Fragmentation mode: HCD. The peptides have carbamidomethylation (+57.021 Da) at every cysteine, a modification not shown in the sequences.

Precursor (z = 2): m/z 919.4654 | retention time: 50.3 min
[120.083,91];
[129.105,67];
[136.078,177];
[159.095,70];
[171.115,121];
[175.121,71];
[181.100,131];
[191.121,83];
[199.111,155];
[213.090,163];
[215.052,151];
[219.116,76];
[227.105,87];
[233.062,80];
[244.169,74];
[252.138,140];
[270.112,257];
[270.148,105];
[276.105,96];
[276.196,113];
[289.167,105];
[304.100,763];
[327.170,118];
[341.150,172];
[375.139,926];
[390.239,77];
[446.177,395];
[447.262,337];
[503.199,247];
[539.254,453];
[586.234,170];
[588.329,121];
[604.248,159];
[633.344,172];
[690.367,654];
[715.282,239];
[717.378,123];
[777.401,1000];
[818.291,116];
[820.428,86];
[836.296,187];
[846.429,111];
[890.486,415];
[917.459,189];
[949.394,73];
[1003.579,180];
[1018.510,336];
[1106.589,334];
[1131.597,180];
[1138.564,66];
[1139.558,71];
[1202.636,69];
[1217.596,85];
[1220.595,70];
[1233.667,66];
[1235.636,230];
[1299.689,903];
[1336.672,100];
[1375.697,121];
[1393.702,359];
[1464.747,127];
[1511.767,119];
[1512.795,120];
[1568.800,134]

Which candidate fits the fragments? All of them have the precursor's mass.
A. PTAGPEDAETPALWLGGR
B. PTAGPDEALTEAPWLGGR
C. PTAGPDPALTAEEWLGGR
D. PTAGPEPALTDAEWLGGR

C = PTAGPDPALTAEEWLGGR. Matched b and y ions: 8 for A, 10 for B, 16 for C and 9 for D.

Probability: 99%
Peak assignments: y1 at 175.121 | y3 at 289.167 | y5 at 588.329 | y6 at 717.378 | y7 at 846.429 | y8 at 917.459 | y9 at 1018.510 | y10 at 1131.597 | y11 at 1202.636 | y12 at 1299.689 | y14 at 1511.767 | y15 at 1568.800 | b2 at 199.111 | b3 at 270.148 | b4 at 327.170 | b6 at 539.254 | b9 at 820.428 | b2-H2O at 181.100 | b3-H2O at 252.138 | a2 at 171.115 | internal GPD at 270.112 | internal AGPD at 341.150 | imm W at 159.095